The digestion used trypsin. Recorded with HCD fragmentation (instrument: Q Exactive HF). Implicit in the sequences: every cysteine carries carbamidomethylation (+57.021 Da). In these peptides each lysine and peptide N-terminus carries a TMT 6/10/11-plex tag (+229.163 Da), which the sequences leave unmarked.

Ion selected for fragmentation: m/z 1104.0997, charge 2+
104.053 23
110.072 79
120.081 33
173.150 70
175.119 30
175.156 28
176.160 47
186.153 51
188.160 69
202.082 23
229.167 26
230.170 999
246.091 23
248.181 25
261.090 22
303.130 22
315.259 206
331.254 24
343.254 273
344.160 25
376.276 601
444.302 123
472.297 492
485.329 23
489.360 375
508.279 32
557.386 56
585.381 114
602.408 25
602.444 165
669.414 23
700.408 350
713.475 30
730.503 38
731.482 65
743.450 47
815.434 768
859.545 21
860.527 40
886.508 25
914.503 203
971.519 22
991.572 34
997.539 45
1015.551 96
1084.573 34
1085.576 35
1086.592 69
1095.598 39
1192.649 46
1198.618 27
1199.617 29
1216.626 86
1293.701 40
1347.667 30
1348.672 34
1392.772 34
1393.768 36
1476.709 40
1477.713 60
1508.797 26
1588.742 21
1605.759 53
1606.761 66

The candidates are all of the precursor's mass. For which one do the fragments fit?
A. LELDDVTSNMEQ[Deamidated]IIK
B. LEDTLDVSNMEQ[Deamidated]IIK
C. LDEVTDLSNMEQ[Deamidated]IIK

A, that is, LELDDVTSNMEQ[Deamidated]IIK. Matched b and y fragment ions: 20 for A, 14 for B and 13 for C.

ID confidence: firm, 98%
Labelled peaks: 376.276 = y1 +K; 489.360 = y2 +I; 602.444 = y3 +I; 731.482 = y4 +Q[Deamidated]; 860.527 = y5 +E; 991.572 = y6 +M; 1192.649 = y8 +SN; 1293.701 = y9 +T; 1392.772 = y10 +V; 343.254 = b1 +L; 472.297 = b2 +E; 585.381 = b3 +L; 700.408 = b4 +D; 815.434 = b5 +D; 914.503 = b6 +V; 1015.551 = b7 +T; 1216.626 = b9 +SN; 1347.667 = b10 +M; 1476.709 = b11 +E; 1605.759 = b12 +Q[Deamidated]; 713.475 = y4-H2O; 997.539 = b7-H2O; 1084.573 = b8-H2O; 1198.618 = b9-H2O; 315.259 = a1; 444.302 = a2; 557.386 = a3; 886.508 = a6; 202.082 = int. SN; 246.091 = int. NM; 261.090 = int. ME; 303.130 = int. TSN; 104.053 = imm. M; 230.170 = tag ion; 1085.576 = b8-H2O isotope; 1199.617 = b9-H2O isotope; 1348.672 = b10 isotope; 1393.768 = y10 isotope; 1477.713 = b11 isotope; 1606.761 = b12 isotope